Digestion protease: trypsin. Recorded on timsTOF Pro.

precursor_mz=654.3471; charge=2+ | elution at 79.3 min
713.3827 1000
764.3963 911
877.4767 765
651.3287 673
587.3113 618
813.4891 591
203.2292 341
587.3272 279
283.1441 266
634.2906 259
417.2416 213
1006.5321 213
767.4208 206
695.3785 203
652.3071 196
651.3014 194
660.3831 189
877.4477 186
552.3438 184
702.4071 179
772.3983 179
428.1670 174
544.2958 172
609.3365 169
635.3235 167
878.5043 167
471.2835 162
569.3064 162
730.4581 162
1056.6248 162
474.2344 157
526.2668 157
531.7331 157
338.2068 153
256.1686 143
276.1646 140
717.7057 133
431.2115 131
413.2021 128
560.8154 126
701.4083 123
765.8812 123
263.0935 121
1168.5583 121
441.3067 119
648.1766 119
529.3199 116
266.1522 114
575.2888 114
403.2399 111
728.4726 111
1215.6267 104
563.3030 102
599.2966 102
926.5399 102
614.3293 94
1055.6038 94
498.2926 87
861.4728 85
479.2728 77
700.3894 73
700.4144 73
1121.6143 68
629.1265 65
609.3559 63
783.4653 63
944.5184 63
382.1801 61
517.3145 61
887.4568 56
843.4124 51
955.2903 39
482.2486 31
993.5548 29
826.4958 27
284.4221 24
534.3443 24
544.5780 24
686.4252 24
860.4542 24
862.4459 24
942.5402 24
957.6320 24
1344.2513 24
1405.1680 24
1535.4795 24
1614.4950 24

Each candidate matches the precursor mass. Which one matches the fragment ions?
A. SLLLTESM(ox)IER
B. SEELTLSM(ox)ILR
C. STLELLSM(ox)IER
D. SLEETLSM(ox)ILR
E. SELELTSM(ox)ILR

C fits best. Matched b and y ion counts: 2 for A, 0 for B, 7 for C, 0 for D and 0 for E.

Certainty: 99%
Assignments:
- b_4-H2O, 413.2021
- y_3, 417.2416
- b_4, 431.2115
- b_5, 544.2958
- y_5-CH4SO, 587.3113
- y_5-NH3, 634.2906
- y_5, 651.3014
- y_6, 764.3963
- y_7-NH3, 860.4542
- y_7, 877.4767
- y_8, 1006.5321
- y_9-CH4SO, 1055.6038